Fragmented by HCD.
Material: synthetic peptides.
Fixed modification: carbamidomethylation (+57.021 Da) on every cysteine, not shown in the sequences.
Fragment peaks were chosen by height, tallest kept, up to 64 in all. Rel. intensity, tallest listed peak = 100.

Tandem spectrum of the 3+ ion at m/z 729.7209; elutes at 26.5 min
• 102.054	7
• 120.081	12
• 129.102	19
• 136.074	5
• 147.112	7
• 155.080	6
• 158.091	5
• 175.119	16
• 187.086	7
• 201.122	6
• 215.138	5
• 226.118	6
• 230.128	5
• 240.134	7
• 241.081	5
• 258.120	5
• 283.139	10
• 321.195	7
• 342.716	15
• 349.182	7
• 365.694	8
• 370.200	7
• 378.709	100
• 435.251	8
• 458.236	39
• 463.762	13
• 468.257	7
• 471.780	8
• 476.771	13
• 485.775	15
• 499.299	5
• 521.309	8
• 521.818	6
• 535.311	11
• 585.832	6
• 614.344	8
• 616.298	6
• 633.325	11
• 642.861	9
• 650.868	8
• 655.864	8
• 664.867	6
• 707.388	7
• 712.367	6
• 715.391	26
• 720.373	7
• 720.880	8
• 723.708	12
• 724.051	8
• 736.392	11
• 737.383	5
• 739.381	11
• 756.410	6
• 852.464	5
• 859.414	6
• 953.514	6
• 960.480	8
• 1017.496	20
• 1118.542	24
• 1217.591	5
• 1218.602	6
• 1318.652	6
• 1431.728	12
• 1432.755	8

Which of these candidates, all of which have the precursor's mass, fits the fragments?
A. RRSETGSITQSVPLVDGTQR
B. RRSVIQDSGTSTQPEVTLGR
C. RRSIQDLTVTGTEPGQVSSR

C; RRSIQDLTVTGTEPGQVSSR. Matches (b and y ions) = 2 for A, 1 for B and 17 for C.

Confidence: 99%
Fragment matches: 175.119 (y1 +R); 349.182 (y3 +SS); 633.325 (y6 +GQV); 365.694 (y7++ +P); 960.480 (y9 +TE); 1017.496 (y10 +G); 1118.542 (y11 +T); 1318.652 (y13 +TV); 321.195 (b5++); 756.410 (b6 +D); 378.709 (b6++); 435.251 (b7++ +L); 485.775 (b8++ +T); 535.311 (b9++ +V); 585.832 (b10++ +T); 614.344 (b11++ +G); 664.867 (b12++ +T); 158.091 (y1-NH3); 616.298 (y6-NH3); 712.367 (y7-H2O); 739.381 (b6-NH3); 370.200 (b6-NH3++); 852.464 (b7-NH3); 953.514 (b8-NH3); 476.771 (b8-H2O++); 655.864 (b12-H2O++); 720.880 (b13-NH3++); 724.051 (p-NH3+++); 155.080 (PG internal); 201.122 (SI internal); 215.138 (LT internal); 283.139 (PGQ internal); 102.054 (E immonium)